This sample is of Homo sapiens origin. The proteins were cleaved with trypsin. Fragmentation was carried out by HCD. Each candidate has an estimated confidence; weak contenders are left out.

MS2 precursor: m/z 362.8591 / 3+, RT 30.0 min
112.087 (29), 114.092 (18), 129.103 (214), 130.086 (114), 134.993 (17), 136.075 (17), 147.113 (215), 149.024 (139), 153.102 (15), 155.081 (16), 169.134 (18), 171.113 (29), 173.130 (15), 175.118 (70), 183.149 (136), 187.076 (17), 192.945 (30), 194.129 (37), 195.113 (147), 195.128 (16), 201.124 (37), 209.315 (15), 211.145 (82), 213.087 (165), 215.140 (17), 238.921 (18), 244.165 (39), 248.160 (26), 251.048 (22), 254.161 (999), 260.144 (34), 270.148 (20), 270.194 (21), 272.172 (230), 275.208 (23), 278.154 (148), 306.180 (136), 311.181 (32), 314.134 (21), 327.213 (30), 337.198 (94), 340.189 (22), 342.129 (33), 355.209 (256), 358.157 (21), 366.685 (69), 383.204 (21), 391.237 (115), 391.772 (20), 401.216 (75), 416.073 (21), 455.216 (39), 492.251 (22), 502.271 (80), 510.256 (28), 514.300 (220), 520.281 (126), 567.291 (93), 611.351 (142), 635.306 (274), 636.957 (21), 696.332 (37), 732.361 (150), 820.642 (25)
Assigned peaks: 147.11: y1 +K; 278.15: y2 +M; 391.24: y3 +L; 520.28: y4 +Q(deam); 635.31: y5 +D; 732.36: y6 +P; 366.69: y6(2+); 254.16: b2 +RP; 355.21: b3 +T; 567.29: b5 +PD; 696.33: b6 +Q(deam); 129.10: y1-H2O; 130.09: y1-NH3; 260.14: y2-H2O; 502.27: y4-H2O; 337.20: b3-H2O; 327.21: a3; 213.09: int. PD; 314.13: int. TPD; 342.13: int. PDQ(deam); 455.22: int. PDQ(deam)L; 112.09: immonium R-NH3
Putative peptide: RPTPDQ(deam)LMK (confidence 99%)
Modifications: deamidation on Q6
Calculated monoisotopic mass: 1085.5539 Da
Precursor error: +1.4 ppm
Explained intensity: 61%
Bonds covered: 7 of 8
Measured neutral mass: 1085.555 Da